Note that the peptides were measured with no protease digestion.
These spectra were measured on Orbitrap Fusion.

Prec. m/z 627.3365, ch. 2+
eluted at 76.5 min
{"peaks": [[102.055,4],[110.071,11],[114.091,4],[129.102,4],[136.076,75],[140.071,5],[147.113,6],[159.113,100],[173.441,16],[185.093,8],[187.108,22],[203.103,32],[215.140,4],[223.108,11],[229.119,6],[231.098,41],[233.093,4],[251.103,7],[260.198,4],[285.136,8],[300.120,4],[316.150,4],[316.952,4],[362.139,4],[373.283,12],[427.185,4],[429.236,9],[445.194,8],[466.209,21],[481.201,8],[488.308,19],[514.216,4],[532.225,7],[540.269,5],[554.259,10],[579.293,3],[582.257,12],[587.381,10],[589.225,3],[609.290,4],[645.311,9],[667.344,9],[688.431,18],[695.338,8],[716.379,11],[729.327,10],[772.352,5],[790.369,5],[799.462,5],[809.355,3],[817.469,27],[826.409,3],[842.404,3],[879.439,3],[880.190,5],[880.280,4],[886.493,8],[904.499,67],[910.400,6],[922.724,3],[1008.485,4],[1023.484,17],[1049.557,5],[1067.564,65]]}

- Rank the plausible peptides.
  SVYSETVDLIK
Estimated confidence: near certain

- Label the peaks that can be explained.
  147.113: y1; 260.198: y2; 373.283: y3; 488.308: y4; 587.381: y5; 688.431: y6; 817.469: y7; 904.499: y8; 1067.564: y9; 187.108: b2; 129.102: y1-H2O; 799.462: y7-H2O; 886.493: y8-H2O; 1049.557: y9-H2O; 159.113: a2; 223.108: internal YS-CO; 229.119: internal DL; 233.093: internal YS-H2O; 251.103: internal YS; 316.150: internal TVD; 429.236: internal TVDL; 445.194: internal ETVD; 102.055: imm(E); 136.076: imm(Y)
Likely interfering peptide: TEITDDLHFY/2 at m/z 627.29, with 231.098: b2; 466.209: y3; 579.293: y4; 910.400: y7; 1023.484: y8